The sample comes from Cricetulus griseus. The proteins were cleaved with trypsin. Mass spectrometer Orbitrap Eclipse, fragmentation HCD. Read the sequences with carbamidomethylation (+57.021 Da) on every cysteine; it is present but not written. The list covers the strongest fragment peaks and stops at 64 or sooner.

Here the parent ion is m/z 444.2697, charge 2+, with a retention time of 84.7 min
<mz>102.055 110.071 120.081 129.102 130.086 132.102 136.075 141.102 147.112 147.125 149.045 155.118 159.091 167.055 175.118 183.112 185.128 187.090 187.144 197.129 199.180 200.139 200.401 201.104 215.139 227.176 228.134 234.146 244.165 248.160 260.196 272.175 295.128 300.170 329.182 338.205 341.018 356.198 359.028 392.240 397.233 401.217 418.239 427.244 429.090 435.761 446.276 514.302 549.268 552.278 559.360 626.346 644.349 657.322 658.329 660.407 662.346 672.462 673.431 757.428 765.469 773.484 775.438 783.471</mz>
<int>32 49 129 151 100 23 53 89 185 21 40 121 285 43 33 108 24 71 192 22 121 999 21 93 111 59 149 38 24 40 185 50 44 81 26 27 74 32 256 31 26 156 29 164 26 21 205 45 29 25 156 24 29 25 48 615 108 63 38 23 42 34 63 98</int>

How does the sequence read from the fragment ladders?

Precursor: m/z 444.2697; charge: 2+; neutral mass: 886.525 Da.

y ions read from the C-terminal end; the starting point is water plus a proton (19.018):
y1 147.112: +128.094 = K
y2 260.196: +113.084 = L/I
y3 446.276: +186.080 = W
y4 559.360: +113.084 = L/I
y5 660.407: +101.047 = T
y6 773.484: +113.077 = L/I
The whole peptide (MH+) lies 114.05 above the last y ion, matching N

The b series is read from the N-terminus and starts from a proton (1.007):
b2 228.134: +227.127 = a mass that would fit A + R, or L/I + N, or Q + V
b3 329.182: +101.048 = T

Assigned peptide NITLWLK, theoretical mass 886.528 Da. The masses do not tell L from I, so that choice is not read from the ladders.

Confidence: 0.99
Peak identities: 200.139: a2; 660.407: y5; 159.091: immonium W; 446.276: y3; 187.144: IT-CO internal; 260.196: y2; 147.112: y1; 401.217: TLW internal; 559.360: y4; 129.102: y1-H2O; 228.134: b2; 215.139: IT internal; 130.086: y1-NH3; 300.170: LW internal; 272.175: LW-CO internal; 514.302: ITLW internal; 773.484: y6; 329.182: b3; 197.129: IT-H2O internal; 435.761: prec-NH3++